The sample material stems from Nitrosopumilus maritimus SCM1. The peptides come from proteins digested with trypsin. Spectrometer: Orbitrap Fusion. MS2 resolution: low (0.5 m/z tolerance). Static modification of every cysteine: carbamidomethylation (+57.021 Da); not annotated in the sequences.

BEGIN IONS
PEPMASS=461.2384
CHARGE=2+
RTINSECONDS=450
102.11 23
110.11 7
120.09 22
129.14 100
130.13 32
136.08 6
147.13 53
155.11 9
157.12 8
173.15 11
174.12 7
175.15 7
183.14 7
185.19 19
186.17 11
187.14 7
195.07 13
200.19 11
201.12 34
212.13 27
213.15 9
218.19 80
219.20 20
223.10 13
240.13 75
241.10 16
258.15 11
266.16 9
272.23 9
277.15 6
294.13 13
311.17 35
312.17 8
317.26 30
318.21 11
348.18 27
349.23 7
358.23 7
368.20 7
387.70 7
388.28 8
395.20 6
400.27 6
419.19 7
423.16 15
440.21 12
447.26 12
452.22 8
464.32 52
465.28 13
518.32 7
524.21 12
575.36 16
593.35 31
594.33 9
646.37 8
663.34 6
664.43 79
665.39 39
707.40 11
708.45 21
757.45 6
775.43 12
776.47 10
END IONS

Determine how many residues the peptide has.
Length: 8 residues.

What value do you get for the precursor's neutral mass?
The calculation (m/z − 1.00728) × 2 returns 920.462 Da.

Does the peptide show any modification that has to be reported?
Nope.

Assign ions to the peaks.
ion	m/z
y1-H2O	129.14
y2	218.19
y6	664.43
b2-H2O	240.13
y1	147.13
y4	464.32
y6 13C	665.39
b3-H2O	311.17
y2-NH3	201.12
y5	593.35
y3	317.26
a1	102.11
imm(F)	120.09
y5-H2O	575.36
y4 13C	465.28
b7	775.43
b4-H2O	440.21
y4-NH3	447.26
y2-H2O	200.19
b2	258.15
y5 13C	594.33
y6-H2O	646.37
precursor-H2O²⁺	452.22
b7-H2O	757.45

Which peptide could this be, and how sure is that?
EQAEFVAK (99%)

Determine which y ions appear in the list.
y1, y2, y3, y4, y5 and y6.

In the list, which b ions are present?
b2 and b7.

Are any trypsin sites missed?
Zero missed sites.

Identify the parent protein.
Metal dependent phosphohydrolase (Nmar_0735, A9A4E2), residues 417 to 424.